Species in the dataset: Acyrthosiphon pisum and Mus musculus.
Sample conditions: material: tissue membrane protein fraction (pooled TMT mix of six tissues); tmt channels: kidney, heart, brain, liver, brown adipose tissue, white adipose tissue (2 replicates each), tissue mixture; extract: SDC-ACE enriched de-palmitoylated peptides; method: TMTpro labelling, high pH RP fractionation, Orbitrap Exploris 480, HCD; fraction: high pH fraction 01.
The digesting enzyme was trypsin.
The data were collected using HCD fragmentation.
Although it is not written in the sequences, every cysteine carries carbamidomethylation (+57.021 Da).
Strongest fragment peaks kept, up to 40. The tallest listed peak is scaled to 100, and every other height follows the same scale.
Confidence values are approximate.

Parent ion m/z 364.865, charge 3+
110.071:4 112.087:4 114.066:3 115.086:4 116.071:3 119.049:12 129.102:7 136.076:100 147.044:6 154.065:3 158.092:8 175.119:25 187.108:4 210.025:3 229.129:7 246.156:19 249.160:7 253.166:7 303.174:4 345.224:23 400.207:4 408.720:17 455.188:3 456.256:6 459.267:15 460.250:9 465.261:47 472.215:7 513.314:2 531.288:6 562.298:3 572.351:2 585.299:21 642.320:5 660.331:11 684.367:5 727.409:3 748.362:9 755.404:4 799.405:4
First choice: YLREADVAR [near certain, 99%]
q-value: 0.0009
Taxon: Mus musculus
Neutral mass: 1091.573 Da
Order not shown by the fragments: none
Ions assigned: 112.087 imm. R-NH3, 136.076 imm. Y, 158.092 y1-NH3, 175.119 y1, 229.129 y2-NH3, 246.156 y2, 249.160 a2, 345.224 y3, 400.207 y7-NH3++, 408.720 y7++, 456.256 y8-H2O++, 460.250 y4, 465.261 y8++, 472.215 internal READ, 531.288 y5, 562.298 b4, 642.320 y6-H2O, 660.331 y6, 748.362 b6, 799.405 y7-NH3